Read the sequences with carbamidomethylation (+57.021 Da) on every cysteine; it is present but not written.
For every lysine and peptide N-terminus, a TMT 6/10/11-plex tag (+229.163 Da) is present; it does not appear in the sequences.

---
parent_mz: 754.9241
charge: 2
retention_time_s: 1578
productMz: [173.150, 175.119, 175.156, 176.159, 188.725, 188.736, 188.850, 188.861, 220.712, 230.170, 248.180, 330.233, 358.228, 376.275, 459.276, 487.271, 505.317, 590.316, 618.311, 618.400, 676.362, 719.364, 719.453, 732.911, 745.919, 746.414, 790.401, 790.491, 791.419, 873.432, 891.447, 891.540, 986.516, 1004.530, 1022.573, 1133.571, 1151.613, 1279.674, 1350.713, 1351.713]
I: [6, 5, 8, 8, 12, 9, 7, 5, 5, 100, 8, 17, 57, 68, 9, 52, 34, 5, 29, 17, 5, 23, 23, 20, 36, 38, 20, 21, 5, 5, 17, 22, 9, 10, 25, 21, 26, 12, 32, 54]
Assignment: QEMTATIEK
Confidence: confident, 99%
PTMs: only the fixed ones | Elemental formula: C59[13C]8H115N13[15N]2O21S | Monoisotopic mass: 1507.8322 Da | Explained intensity: 77% | Backbone bonds with an ion: 8 of 8 | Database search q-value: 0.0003 | Neutral mass: 1507.834 Da | Residues the ladder does not order: none
Fragment matches:
- y1, 376.275
- y2, 505.317
- y3, 618.400
- y4, 719.453
- y5, 790.491
- y6, 891.540
- y7, 1022.573
- y8, 1151.613
- b1, 358.228
- b2, 487.271
- b3, 618.311
- b4, 719.364
- b5, 790.401
- b6, 891.447
- b7, 1004.530
- b8, 1133.571
- b6-18, 873.432
- b7-18, 986.516
- a1, 330.233
- a2, 459.276
- a3, 590.316
- precursor-18^2, 745.919
- precursor-17^2, 746.414
- whole tag, 230.170

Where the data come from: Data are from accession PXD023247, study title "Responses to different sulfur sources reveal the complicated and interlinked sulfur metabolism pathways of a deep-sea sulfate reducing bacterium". Sample source (organism): Oceanidesulfovibrio marinus. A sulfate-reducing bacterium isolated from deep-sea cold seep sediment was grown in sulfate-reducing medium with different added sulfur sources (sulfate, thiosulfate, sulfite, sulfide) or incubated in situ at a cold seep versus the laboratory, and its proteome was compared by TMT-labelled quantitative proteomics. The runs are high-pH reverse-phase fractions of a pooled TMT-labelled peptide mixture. Sample details: run type: fraction series; strain: CS1; material: cells. The digesting enzyme was trypsin. The spectra come from Q Exactive Plus, and fragmentation was by HCD.